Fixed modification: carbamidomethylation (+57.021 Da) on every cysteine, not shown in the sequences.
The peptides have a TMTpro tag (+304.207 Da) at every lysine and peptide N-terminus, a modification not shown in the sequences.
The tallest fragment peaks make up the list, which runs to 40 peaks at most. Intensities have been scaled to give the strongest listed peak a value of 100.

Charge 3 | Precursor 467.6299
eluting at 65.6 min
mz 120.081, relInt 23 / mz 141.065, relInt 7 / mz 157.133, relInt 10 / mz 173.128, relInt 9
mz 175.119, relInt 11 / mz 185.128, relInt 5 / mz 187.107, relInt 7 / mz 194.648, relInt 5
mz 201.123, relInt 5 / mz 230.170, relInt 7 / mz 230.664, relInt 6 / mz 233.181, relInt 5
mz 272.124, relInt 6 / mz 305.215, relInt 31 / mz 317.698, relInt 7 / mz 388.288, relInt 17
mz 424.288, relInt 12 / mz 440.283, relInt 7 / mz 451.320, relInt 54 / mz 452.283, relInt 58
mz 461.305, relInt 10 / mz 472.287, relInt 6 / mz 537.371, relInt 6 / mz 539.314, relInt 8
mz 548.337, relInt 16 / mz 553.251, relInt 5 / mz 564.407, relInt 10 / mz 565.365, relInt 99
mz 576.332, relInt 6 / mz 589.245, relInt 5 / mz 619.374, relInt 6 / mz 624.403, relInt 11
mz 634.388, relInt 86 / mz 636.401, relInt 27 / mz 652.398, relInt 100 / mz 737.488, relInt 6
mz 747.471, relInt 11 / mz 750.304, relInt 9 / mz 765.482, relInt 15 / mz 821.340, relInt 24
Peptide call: FLSLANK
Estimated confidence: high
Theoretical neutral mass: 1399.8684 Da
Matched intensity: 78%
Measured neutral mass: 1399.868 Da
Labelled peaks:
120.081 imm. F
157.133 LA-CO internal
173.128 LS-CO internal
185.128 LA internal
201.123 LS internal
305.215 cleaved tag
424.288 a1
451.320 y1
452.283 b1
537.371 a2
548.337 y2-NH3
565.365 b2
619.374 y3-NH3
624.403 a3
634.388 b3-H2O
636.401 y3
652.398 b3
737.488 a4
747.471 b4-H2O
765.482 b4

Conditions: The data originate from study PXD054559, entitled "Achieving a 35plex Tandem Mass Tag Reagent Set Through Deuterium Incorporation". Sample: Homo sapiens. Sample details: material: cells. Proteolytic enzyme: trypsin. Acquired with HCD fragmentation.